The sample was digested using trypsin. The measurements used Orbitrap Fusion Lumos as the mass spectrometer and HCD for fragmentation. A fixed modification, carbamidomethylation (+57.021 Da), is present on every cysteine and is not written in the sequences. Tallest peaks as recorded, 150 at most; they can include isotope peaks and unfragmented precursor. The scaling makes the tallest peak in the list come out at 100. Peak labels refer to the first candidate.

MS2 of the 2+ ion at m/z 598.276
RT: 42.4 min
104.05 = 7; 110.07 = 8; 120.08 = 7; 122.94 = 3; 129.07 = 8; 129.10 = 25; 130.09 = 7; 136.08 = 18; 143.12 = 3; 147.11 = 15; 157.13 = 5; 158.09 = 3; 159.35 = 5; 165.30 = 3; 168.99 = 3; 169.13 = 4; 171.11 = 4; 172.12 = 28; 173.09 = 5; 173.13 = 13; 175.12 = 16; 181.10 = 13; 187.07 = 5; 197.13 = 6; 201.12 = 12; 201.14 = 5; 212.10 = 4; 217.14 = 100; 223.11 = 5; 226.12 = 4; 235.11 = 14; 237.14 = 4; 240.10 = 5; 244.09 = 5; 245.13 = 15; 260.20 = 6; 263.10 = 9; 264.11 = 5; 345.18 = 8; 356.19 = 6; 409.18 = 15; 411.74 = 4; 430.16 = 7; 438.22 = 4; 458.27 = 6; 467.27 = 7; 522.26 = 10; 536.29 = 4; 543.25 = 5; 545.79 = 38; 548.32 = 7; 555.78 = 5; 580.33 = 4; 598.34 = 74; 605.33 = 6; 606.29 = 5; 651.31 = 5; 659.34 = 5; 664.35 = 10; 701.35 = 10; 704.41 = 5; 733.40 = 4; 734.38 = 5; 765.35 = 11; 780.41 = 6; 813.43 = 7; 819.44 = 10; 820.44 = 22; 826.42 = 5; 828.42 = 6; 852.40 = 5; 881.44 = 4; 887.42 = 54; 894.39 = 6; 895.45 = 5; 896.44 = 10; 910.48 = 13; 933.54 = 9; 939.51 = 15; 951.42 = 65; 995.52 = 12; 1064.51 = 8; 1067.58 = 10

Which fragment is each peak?
147.11 is y1, 409.18 is y3, 522.26 is y4, 651.31 is y5, 765.35 is y6, 894.39 is y7, 951.42 is y8, 1064.51 is y9, 245.13 is b2, 129.10 is y1-H2O, 130.09 is y1-NH3, 345.18 is y3-CH4SO, 458.27 is y4-CH4SO, 701.35 is y6-CH4SO, 887.42 is y8-CH4SO, 217.14 is a2, 430.16 is int(GENE), 104.05 is immonium M

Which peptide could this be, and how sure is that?
MIGENEIM[+15.9949]DK, 99%

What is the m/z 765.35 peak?
Peak m/z 765.35 -> y6: the last 6 residues (NEIMDK), charge 1+.